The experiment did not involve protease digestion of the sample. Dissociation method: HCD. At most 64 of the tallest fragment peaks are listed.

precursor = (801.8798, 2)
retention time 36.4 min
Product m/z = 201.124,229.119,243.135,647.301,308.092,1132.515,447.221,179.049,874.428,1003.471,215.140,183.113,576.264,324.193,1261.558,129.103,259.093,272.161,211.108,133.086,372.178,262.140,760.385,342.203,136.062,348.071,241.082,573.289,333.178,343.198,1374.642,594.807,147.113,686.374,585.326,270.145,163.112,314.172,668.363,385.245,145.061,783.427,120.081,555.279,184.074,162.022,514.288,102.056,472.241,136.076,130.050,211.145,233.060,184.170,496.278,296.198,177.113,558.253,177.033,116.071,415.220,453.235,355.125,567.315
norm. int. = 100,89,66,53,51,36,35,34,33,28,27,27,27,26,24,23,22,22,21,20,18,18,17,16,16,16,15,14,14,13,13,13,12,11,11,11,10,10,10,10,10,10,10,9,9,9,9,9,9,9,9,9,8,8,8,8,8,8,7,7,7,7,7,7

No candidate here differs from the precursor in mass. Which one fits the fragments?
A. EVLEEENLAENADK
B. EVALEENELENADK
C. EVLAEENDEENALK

Which one? A, EVLEEENLAENADK.

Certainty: firm, 99%
Marked peaks: 102.056 -> a1; 129.103 -> y1-H2O; 147.113 -> y1; 201.124 -> a2; 211.108 -> b2-H2O; 215.140 -> int LE-CO; 229.119 -> b2; 241.082 -> int EE-H2O; 243.135 -> int LE; 259.093 -> int EE; 262.140 -> y2; 314.172 -> int LAE; 324.193 -> b3-H2O; 333.178 -> y3; 342.203 -> b3; 372.178 -> int LEE; 447.221 -> y4; 453.235 -> b4-H2O; 558.253 -> y5-H2O; 576.264 -> y5; 647.301 -> y6; 760.385 -> y7; 874.428 -> y8; 1003.471 -> y9; 1132.515 -> y10; 1261.558 -> y11; 1374.642 -> y12